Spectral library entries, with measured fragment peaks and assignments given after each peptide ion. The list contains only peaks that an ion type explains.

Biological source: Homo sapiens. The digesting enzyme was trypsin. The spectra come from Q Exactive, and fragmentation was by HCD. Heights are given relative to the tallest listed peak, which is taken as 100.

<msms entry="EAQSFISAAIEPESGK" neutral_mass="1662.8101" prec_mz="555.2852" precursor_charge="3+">
<MZ>120.082 129.104 130.088 147.115 291.169 329.147 380.197 420.215 499.255 517.265 628.296 759.400 830.430 988.501</MZ>
<relInt>64 75 31 54 23 16 100 15 18 90 30 42 18 15</relInt>
<ann>"F immonium" "y1-H2O" "y1-NH3" "y1" "y3" "b3" "y7^2" "y4" "y5-H2O" "y5" "y6-H2O" "y7" "y8" "y10"</ann>
</msms>
Match confidence: confident